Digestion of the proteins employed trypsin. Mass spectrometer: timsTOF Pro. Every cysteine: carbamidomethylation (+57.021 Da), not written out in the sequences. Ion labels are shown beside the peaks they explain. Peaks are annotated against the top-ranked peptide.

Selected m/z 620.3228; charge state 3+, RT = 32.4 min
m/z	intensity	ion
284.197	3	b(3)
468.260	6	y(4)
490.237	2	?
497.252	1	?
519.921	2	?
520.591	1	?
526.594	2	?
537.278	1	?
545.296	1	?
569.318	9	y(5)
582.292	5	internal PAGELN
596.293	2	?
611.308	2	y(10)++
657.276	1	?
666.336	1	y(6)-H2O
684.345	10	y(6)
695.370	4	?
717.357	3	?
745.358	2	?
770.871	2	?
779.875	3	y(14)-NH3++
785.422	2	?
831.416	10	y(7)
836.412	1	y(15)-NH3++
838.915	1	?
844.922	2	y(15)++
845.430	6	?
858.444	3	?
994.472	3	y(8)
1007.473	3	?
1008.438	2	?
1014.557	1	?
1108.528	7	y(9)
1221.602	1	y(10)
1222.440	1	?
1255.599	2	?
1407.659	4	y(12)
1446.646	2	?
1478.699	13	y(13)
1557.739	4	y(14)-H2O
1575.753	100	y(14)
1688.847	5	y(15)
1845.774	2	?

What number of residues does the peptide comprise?
The peptide is 17 residues long.

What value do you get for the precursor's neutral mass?
Neutral mass = 3 × (m/z − 1.00728) = 1857.947 Da.

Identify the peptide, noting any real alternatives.
GILPAGELNYFDTGVHR (prob. 99%)

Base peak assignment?
The ion at m/z 1575.753 is y(14), corresponding to the last 14 residues (PAGELNYFDTGVHR), charge 1+.

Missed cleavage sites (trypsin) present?
None were missed.